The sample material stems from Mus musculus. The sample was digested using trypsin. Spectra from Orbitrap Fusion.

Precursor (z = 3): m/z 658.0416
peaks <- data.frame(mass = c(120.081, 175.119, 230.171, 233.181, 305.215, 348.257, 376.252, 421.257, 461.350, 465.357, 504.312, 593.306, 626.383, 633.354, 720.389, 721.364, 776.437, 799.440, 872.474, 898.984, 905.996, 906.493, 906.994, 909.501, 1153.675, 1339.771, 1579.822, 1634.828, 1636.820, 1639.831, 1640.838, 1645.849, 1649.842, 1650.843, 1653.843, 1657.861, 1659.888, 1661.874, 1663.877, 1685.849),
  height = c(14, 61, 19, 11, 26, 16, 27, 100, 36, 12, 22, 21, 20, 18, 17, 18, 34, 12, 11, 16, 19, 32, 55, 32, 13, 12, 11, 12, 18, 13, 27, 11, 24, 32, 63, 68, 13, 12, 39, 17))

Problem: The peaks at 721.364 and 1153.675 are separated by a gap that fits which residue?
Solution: Peak-to-peak difference 432.311; matches lysine (K) with a TMTpro tag, residue mass 432.302.

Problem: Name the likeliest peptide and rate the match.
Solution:
#1 (+304.21)-AQESVK(+304.21)QGDFVR - 99%

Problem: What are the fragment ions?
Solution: y1 = 175.119; y3 = 421.257; y5 = 593.306; y6 = 721.364; y7 = 1153.675; y9 = 1339.771; b1 = 376.252; b2 = 504.312; b3 = 633.354; b4 = 720.389; b6²⁺ = 626.383; b9²⁺ = 776.437; a1 = 348.257; imm F = 120.081; whole tag = 305.215

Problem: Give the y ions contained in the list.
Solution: y1, y3, y5, y6, y7 and y9.

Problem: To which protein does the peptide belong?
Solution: Capping protein inhibiting regulator of actin like (Cracdl, E9Q3M9), residues 1080 to 1091.

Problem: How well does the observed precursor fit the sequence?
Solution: Error in ppm: -0.3 (calculated m/z 658.0418).